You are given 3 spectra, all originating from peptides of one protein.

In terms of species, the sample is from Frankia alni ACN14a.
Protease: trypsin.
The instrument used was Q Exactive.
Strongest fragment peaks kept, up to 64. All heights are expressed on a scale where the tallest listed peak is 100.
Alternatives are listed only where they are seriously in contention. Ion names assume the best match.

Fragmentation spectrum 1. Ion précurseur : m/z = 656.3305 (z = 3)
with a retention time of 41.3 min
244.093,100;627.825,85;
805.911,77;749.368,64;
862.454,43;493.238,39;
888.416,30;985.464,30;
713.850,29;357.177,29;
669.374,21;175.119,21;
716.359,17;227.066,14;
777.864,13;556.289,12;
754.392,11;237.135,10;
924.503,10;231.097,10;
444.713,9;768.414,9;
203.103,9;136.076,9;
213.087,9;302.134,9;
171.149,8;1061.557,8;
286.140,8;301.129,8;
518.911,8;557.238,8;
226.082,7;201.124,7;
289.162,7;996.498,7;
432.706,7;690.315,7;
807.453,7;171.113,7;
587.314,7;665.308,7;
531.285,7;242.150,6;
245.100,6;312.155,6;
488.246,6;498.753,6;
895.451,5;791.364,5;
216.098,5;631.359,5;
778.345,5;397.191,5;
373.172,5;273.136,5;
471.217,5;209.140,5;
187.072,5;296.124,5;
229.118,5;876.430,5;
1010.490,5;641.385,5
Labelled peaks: y1 at 175.119; y4 at 488.246; y5 at 587.314; y6 at 716.359; y9 at 985.464; y9++ at 493.238; y11++ at 627.825; y13++ at 713.850; y14++ at 749.368; y15++ at 805.911; y16++ at 862.454; b2 at 244.093; b3 at 357.177; y4-NH3 at 471.217; b2-H2O at 226.082; b2-NH3 at 227.066; b10-H2O++ at 531.285; a2 at 216.098; int DL-CO at 201.124; int DL at 229.118; int QI at 242.150; int GDL at 286.140
Shortlist:
1. DQILAGDLRPGDEVPSER [firm]

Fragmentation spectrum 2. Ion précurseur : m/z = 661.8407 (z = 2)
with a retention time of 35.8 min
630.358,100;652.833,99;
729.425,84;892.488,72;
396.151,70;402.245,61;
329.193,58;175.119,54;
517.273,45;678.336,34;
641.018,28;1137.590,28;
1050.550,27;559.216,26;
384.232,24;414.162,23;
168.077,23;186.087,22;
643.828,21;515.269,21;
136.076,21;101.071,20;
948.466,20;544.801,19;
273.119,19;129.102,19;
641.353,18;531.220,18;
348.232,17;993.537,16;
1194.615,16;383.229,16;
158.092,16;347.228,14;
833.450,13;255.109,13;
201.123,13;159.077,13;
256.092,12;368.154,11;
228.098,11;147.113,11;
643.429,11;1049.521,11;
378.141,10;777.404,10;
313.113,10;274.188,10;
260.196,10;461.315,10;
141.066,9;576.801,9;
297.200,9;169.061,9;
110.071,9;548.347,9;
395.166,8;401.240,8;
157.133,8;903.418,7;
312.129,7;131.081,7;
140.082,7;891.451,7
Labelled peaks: y1 at 175.119; y2 at 274.188; y3 at 402.245; y4 at 517.273; y5 at 630.358; y6 at 729.425; y7 at 892.488; y8 at 993.537; y9 at 1050.550; y10 at 1137.590; y11 at 1194.615; b2 at 186.087; b3 at 273.119; y3-H2O at 384.232; b2-H2O at 168.077; b2-NH3 at 169.061; b3-H2O at 255.109; b3-NH3 at 256.092; b4-H2O at 312.129; b4-NH3 at 313.113; b5-NH3 at 414.162; b9-H2O at 903.418; a1 at 101.071; a2 at 158.092; precursor-H2O++ at 652.833; int GT-CO at 131.081; int GT-H2O at 141.066; int GT at 159.077; Y immonium at 136.076
Shortlist:
1. QGSGTYVLDQVR [firm]

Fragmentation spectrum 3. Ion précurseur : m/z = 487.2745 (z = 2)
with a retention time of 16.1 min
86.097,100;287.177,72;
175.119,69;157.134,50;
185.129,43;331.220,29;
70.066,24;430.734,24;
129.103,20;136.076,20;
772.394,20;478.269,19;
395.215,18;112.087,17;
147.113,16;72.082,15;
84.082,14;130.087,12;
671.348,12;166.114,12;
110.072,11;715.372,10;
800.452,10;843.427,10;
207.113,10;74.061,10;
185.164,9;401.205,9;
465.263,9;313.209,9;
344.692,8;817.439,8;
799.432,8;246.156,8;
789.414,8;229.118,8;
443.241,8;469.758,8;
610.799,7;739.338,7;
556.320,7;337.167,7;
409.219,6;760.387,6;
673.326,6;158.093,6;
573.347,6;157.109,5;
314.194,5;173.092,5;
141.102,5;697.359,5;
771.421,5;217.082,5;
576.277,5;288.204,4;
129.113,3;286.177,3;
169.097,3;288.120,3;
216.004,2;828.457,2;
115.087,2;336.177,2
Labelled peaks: y1 at 175.119; y2 at 331.220; y4 at 573.347; y4++ at 287.177; y5++ at 344.692; y6++ at 395.215; y7++ at 430.734; b2 at 185.129; b3 at 286.177; b4 at 401.205; b7 at 799.432; y1-H2O at 157.109; y1-NH3 at 158.093; y2-H2O at 313.209; y2-NH3 at 314.194; y3-NH3 at 443.241; y4-NH3 at 556.320; y5-NH3 at 671.348; y5-NH3++ at 336.177; y6-NH3 at 772.394; y7-NH3 at 843.427; a2 at 157.134; precursor-H2O++ at 478.269; int AT at 173.092; int TD at 217.082; int DI at 229.118; int ATD at 288.120; T immonium at 74.061; L/I immonium at 86.097; R-NH3 immonium at 112.087; R immonium at 129.113
Shortlist:
1. LATDIERR [firm]

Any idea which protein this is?
Transcriptional regulator (GntR-family) (FRAAL1728, Q0RPZ8).

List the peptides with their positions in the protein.
DQILAGDLRPGDEVPSER (72-89), QGSGTYVLDQVR (119-130), LATDIERR (247-254).

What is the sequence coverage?
Covered residues: 38/302 (13%).